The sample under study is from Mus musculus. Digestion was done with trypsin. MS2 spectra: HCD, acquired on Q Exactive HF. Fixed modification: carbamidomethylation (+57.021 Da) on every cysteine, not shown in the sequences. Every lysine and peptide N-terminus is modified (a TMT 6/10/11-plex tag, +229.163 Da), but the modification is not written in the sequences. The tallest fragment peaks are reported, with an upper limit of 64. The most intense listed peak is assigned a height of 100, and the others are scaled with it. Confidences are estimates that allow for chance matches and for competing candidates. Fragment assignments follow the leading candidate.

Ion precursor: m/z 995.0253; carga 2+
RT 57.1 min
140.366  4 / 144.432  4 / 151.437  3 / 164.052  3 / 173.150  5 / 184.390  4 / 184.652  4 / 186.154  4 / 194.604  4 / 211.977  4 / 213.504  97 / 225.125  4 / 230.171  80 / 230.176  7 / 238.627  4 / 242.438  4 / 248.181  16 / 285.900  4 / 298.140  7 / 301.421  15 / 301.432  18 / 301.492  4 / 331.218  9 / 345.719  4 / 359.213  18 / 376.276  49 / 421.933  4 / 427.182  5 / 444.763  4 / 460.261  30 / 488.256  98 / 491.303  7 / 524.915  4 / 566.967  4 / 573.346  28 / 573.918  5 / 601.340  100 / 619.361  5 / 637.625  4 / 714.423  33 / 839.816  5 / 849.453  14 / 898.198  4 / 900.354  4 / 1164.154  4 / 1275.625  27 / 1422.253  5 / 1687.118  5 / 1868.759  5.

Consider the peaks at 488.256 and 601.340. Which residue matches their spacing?
The two peaks differ by 113.084; this matches leucine or isoleucine (L/I), residue mass 113.084.

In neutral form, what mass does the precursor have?
Evaluating 2 × (m/z − 1.00728) gives 1988.036 Da.

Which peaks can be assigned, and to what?
376.28 y1; 491.30 y2; 619.36 y3; 849.45 y5; 1275.63 y9; 359.21 b1; 488.26 b2; 601.34 b3; 714.42 b4; 331.22 a1; 460.26 a2; 573.35 a3; 298.14 int PAE; 427.18 int PAEE; 230.17 cleaved tag

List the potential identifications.
EELLPAEETEQDK (prob. 99%)